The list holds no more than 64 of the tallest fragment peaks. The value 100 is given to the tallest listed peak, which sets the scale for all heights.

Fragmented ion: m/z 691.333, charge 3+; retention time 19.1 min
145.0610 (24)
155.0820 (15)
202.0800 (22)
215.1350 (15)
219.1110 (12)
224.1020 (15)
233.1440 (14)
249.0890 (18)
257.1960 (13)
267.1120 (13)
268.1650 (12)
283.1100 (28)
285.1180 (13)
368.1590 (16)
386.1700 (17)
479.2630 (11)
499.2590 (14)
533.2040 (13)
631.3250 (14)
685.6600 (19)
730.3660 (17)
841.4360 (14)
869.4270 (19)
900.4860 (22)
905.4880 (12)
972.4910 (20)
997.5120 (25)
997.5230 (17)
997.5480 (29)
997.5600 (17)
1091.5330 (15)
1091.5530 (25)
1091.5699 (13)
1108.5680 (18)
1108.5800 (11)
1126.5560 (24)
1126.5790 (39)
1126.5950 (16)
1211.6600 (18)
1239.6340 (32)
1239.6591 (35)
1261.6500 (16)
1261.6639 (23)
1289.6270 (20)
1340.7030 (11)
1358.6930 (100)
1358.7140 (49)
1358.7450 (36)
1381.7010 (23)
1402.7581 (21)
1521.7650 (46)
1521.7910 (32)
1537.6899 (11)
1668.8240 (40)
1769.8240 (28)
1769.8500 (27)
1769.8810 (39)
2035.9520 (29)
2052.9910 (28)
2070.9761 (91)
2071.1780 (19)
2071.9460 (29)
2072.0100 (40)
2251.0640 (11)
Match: SGGTTM(+15.99)YPGIADRMQKEIT, probability 0.99
Modified residues: oxidation on M6
Calculated mass: 2070.9714 Da
Intensity explained: 27%
Bonds covered: 10 of 18
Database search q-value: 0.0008
Precursor neutral mass: 2070.977 Da
Order not fixed by the main ion series: S1-G2, G9-I10, A11-D12, R13-E17, I18-T19
Assigned peaks: 233.1440 is y2; 905.4880 is y7; 1091.5530 is y9; 1261.6500 is y11; 631.3250 is y11(2+); 1358.7140 is y12; 1521.7650 is y13; 1668.8240 is y14; 1769.8500 is y15; 145.0610 is b2; 202.0800 is b3; 215.1350 is y2-H2O; 1340.7030 is y12-H2O; 285.1180 is b4-H2O; 386.1700 is b5-H2O; 533.2040 is b6-H2O; 685.6600 is precursor-NH3(3+); 2071.9460 is precursor; 268.1650 is PGI internal

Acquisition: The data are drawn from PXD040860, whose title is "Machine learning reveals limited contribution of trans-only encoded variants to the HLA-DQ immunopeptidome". Species sampled: Homo sapiens. Recorded for this sample: run type: fraction series; strain: IHW09100; material: HLA-homozygous B lymphoblastoid cells; medium: RPMI with 15% fetal bovine serum and sodium pyruvate; extract: HLA-DQ-bound peptides (SPVL3 antibody affinity eluate); fraction: RP-HPLC fraction 21. Proteolytic digestion was not part of the sample preparation. Data acquired on TripleTOF 5600.